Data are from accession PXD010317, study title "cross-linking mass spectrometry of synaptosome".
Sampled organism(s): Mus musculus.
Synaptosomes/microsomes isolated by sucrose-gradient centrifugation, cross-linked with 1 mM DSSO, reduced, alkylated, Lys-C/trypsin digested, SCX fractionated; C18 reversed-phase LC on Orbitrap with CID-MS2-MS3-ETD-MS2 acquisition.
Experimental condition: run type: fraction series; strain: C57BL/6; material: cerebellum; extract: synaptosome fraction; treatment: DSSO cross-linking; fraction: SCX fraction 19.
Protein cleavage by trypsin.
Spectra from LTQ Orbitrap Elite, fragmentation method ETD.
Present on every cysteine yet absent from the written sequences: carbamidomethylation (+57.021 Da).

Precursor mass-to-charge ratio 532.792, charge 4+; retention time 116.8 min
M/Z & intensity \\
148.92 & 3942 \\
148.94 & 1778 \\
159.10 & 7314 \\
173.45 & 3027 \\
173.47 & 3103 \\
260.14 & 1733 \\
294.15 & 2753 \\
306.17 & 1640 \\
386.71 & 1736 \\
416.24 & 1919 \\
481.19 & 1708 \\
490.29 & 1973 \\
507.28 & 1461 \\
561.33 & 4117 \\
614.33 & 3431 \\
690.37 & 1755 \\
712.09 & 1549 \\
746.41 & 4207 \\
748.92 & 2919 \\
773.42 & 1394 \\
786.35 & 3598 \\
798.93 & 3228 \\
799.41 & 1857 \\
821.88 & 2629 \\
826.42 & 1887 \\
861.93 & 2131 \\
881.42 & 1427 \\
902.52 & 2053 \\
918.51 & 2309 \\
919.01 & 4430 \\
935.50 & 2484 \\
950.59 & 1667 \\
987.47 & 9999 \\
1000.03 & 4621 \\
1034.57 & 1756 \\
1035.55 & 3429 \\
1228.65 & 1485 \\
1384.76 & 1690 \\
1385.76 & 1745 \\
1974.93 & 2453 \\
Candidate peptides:
1) EFEPLLRVDQLNLEREK (prob. 0.99)
Mods: none
Formula: C94H154N26O30
Intensity explained: 37%
Cleavages seen: 9 of 16
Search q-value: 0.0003
Stretches of unproven order: E1-F2, E3-L5, V8-D9, Q10-L11, N12-E14
Ions assigned: 260.14 is z(2) | 294.15 is c(2) | 386.71 is z(6) 2+ | 416.24 is z(3) | 507.28 is z(8) 2+ | 614.33 is z(10) 2+ | 746.41 is c(6) | 748.92 is z(12) 2+ | 773.42 is z(6)+H | 902.52 is c(7) | 918.51 is z(15) 2+ | 919.01 is z(15) 2+ 13C | 935.50 is c(15) 2+ | 1000.03 is c(16) 2+ | 1384.76 is z(11)+H | 1385.76 is z(11)+H 13C